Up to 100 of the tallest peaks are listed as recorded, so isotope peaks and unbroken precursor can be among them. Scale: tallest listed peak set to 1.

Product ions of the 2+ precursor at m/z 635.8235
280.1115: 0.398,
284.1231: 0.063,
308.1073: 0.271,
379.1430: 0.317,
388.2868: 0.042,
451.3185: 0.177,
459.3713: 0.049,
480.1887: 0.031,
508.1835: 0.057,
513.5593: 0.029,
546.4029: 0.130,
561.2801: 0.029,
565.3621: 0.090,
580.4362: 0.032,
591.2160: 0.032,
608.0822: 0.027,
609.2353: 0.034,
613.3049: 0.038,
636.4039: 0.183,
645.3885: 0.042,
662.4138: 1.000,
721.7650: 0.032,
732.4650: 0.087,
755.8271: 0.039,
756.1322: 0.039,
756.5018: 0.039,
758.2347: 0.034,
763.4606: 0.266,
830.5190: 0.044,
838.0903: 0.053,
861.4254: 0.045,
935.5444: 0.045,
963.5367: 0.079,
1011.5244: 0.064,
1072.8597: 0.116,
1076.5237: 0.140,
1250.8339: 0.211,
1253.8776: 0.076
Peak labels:
| m/z | ion |
|---|---|
| 451.3185 | y1 |
| 565.3621 | y2 |
| 662.4138 | y3 |
| 763.4606 | y4 |
| 963.5367 | y6 |
| 308.1073 | b2 |
| 379.1430 | b3 |
| 508.1835 | b4 |
| 609.2353 | b5 |
| 645.3885 | y3-NH3 |
| 591.2160 | b5-H2O |
| 280.1115 | a2 |
| 480.1887 | a4 |
Candidates, best first:
1. C[+57.0215]FAETPNK[+304.2071] (99%)
Modifications: carbamidomethylation on C1 and a TMTpro tag on K8 | Formula: C49[13C]7H88N12[15N]2O17S | Monoisotopic mass: 1269.6348 Da | Intensity explained: 62% | Cleavages seen: 6 of 7 | Protein's organism: Homo sapiens | Precursor neutral mass: 1269.632 Da

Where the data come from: Organism: Homo sapiens. Recorded for this sample: run type: fraction series; extract: whole proteome (no phospho-enrichment); tmt channels: vehicle (DMSO) or ALK inhibitor (AL1), monoculture or coculture with fibroblasts, 4 replicates each; fraction: 06. The protein sample was treated with trypsin for digestion. Analysis was carried out on Q Exactive.